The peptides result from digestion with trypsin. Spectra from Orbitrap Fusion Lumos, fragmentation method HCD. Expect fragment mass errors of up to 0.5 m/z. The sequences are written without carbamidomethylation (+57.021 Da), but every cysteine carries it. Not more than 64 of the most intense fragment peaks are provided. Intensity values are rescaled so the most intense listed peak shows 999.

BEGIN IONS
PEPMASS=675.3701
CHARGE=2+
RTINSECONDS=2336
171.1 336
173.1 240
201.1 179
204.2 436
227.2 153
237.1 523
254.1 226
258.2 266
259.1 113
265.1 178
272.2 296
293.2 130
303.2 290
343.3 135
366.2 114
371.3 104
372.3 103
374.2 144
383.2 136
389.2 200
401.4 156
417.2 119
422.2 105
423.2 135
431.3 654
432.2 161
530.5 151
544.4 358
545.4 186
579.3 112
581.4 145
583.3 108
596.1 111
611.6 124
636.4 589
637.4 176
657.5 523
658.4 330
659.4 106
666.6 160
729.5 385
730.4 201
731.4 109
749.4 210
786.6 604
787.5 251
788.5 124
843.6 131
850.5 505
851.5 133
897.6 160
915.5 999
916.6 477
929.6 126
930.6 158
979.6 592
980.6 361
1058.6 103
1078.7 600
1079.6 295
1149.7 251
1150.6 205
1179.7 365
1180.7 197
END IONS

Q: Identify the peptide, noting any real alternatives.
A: GLTYEELLGAVGK, probability 99%

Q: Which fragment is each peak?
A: {"y2+": 204.2, "y3+": 303.2, "y4+": 374.2, "y5+": 431.3, "y6+": 544.4, "y7+": 657.5, "y8+": 786.6, "y9+": 915.5, "y10+": 1078.7, "y11+": 1179.7, "b2+": 171.1, "b3+": 272.2, "b3-H2O+": 254.1, "b4-H2O+": 417.2, "parent-H2O++": 666.6, "y5+ isotope": 432.2, "y8+ isotope": 787.5, "y9+ isotope": 916.6, "y10+ isotope": 1079.6, "y11+ isotope": 1180.7}

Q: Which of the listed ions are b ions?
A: b2 and b3.

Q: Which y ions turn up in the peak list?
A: y2, y3, y4, y5, y6, y7, y8, y9, y10 and y11.

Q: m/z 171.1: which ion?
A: The signal at m/z 171.1 corresponds to b2+, namely the first 2 residues (GL), charge 1+.

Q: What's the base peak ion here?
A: The peak at m/z 915.5 comes from y9+, that is, the last 9 residues (EELLGAVGK), charge 1+.